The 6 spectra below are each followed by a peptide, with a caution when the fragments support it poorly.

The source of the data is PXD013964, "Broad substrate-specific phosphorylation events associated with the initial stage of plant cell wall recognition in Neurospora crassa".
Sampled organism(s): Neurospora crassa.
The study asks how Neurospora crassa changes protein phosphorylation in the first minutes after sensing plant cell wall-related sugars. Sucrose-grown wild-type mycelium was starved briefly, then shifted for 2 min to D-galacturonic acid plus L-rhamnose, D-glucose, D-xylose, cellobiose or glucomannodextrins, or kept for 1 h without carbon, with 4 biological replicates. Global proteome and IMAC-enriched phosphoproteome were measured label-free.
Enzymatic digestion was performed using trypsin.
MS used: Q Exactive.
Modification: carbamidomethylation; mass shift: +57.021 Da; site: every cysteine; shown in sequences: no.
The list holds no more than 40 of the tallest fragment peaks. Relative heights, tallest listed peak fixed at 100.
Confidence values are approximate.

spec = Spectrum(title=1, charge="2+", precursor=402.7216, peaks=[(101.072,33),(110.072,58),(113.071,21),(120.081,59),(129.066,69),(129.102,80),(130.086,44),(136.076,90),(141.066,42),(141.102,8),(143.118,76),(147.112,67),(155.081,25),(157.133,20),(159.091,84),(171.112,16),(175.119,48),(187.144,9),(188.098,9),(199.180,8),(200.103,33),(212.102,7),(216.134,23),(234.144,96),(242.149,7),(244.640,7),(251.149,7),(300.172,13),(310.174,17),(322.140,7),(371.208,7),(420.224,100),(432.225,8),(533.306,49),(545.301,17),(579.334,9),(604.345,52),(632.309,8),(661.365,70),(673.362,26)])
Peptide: no reliable match

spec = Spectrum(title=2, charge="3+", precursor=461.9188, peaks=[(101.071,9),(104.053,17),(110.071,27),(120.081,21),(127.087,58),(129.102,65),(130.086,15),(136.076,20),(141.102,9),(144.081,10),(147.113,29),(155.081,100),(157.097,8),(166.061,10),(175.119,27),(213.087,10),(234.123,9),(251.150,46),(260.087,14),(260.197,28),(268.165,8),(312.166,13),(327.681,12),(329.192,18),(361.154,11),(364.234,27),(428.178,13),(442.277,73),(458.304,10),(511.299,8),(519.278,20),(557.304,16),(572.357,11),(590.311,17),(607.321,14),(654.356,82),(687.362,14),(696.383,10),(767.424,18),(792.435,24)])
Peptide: no reliable match

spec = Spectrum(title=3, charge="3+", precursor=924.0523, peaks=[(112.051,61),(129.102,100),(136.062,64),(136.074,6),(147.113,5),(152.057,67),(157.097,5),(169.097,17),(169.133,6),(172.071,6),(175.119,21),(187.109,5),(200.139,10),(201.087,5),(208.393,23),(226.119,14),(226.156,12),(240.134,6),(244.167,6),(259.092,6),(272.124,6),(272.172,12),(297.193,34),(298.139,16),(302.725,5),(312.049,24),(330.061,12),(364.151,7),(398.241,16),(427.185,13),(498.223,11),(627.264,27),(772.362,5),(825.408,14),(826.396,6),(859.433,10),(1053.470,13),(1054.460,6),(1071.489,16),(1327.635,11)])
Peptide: no reliable match

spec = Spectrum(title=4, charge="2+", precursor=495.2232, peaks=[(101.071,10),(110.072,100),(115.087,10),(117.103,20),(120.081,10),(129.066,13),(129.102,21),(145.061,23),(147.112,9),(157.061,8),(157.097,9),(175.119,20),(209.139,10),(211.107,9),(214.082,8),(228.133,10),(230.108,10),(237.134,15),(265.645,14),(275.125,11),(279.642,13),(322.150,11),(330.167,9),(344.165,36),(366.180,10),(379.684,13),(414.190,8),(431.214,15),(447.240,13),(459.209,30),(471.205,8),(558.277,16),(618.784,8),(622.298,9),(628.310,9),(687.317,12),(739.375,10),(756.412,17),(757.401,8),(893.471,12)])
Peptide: none found

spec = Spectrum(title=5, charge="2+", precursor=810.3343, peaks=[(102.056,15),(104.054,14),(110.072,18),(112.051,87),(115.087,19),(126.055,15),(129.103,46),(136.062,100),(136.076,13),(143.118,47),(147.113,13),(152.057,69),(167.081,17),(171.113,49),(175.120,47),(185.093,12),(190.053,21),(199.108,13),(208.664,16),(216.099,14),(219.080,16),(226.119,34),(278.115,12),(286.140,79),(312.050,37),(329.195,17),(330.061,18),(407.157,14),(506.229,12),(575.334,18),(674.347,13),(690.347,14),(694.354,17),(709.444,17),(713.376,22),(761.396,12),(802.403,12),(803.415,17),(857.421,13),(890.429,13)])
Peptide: unidentified

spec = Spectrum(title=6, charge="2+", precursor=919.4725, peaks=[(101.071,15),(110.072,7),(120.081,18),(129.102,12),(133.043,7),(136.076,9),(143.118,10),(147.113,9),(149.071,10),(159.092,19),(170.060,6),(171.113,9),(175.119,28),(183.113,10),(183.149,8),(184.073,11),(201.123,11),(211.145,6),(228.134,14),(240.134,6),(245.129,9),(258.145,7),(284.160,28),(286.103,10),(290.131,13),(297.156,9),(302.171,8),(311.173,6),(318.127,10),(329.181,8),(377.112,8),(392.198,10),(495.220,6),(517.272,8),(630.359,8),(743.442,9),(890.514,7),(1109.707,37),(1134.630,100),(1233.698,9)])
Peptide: unassigned